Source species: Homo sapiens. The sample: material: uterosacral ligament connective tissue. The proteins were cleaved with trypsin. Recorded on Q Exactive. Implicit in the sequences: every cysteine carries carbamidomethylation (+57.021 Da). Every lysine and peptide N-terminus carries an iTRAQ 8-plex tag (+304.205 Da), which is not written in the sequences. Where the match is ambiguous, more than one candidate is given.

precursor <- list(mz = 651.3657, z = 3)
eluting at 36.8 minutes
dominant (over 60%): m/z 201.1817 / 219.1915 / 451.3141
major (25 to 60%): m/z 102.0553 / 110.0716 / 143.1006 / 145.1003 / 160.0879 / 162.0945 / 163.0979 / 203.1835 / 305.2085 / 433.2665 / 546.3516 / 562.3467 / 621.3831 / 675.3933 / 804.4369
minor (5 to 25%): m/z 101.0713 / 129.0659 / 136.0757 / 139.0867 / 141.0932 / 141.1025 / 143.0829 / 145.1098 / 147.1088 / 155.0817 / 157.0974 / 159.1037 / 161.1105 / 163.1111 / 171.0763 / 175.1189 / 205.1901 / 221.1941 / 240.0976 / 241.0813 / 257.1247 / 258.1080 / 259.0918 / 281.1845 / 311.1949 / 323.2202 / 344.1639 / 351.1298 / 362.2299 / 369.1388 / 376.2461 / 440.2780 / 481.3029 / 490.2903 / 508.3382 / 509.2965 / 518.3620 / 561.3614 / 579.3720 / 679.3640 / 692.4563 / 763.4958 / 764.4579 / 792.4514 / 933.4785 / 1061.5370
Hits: {"QLEEEQQALQK": "99%"}
Mods: only the fixed ones
Intensity explained: 32%
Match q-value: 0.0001
Fragment assignments:
ion	m/z
y1	451.3141
y2	579.3720
y3	692.4563
y4	763.4958
b1	433.2665
b2	546.3516
b3	675.3933
b4	804.4369
b5	933.4785
b6	1061.5370
y2-18	561.3614
y2-17	562.3467
a2	518.3620
immonium Q	101.0713
immonium E	102.0553
cleaved tag	305.2085